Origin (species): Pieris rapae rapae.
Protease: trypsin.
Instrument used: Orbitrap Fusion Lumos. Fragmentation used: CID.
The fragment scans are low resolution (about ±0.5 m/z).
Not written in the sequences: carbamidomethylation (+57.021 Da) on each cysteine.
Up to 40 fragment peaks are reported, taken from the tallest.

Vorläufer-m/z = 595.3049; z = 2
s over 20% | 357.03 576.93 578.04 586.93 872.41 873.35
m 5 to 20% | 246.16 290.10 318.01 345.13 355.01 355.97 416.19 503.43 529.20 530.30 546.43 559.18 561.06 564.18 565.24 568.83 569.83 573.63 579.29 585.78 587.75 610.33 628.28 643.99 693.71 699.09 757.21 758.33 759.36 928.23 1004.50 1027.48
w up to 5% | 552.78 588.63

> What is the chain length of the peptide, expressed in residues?
Residues: 10.

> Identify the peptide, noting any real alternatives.
WMNNDIAVVK [99%]

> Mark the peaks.
872.41 y8+, 873.35 y8+ isotope, 290.10 a2+, 529.20 y5+, 416.19 y4+, 246.16 y2+, 318.01 b2+, 758.33 y7+, 757.21 b6-NH3+, 643.99 b5-NH3+, 345.13 y3+, 759.36 y7+ isotope, 530.30 y5+ isotope

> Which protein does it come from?
Peptidase S1 domain-containing protein (PIBRA_LOCUS12788, A0A9P0TY50, Pieris brassicae), residues 775 to 784 (other genes whose proteins hold it: 1).

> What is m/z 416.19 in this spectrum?
The ion observed at m/z 416.19 is y4+. It represents the last 4 residues (AVVK), charge 1+.

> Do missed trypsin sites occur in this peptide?
None.